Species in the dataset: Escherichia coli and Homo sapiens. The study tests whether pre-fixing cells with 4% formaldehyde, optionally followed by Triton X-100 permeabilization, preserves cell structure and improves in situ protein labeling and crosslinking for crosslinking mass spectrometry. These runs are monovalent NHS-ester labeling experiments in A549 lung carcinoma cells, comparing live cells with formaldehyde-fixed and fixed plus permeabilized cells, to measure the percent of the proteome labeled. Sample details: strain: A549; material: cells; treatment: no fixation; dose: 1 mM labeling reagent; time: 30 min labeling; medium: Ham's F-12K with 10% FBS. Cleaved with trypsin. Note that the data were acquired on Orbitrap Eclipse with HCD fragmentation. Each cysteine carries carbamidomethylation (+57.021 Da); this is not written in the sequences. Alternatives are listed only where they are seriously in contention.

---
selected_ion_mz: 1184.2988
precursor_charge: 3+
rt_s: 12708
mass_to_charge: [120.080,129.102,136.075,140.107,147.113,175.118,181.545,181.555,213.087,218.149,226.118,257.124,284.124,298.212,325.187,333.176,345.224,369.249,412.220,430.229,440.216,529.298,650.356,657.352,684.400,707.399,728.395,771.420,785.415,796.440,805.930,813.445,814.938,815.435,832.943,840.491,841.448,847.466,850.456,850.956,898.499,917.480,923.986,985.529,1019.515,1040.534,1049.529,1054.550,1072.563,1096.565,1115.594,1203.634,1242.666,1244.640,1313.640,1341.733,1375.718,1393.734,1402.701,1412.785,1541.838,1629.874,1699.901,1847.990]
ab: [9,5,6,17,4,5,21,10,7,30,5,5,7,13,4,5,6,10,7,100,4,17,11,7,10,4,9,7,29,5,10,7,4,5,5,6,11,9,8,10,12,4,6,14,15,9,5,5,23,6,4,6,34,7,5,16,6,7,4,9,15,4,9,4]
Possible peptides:
  LK[Propionyl]ASLDRPFTNLESAFYSIVGLSSLGAQVPDAK - 90%
Modifications: propionylation on K2; Mass error: +0.8 ppm; Matched intensity: 74%; Bonds covered: 22 of 32; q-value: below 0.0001; From protein: Dolichyl-diphosphooligosaccharide--protein glycosyltransferase subunit 2 (RPN2, P04844); Species: Homo sapiens; Residues whose order the peaks leave open: L1-K2, S4-R7, P8-N11, Y17-I19, G21-L22
What each peak is:
y4: 430.229
y13: 1242.666
y2: 218.149
y8: 785.415
y11: 1072.563
y5: 529.298
y14: 1341.733
b13: 1541.838
y10: 985.529
b2: 298.212
y9: 898.499
b15-H2O++: 841.448
b11++: 650.356
b15++ isotope: 850.956
b3: 369.249
b14-H2O++: 805.930
y7: 728.395
b12: 1412.785
b15: 1699.901
immonium F: 120.080
b15++: 850.456
b13++: 771.420
internal PDA: 284.124
y6: 657.352
y4-H2O: 412.220
internal PD: 213.087
b7: 840.491
b16++: 923.986
immonium Y: 136.075
b19-H2O++: 1096.565
y1-H2O: 129.102
b14++ isotope: 815.435
internal GAQ: 257.124
y11-H2O: 1054.550
y3: 333.176
y1: 147.113
internal QVPD: 440.216
y18-H2O++: 917.480
internal QVP: 325.187
b14++: 814.938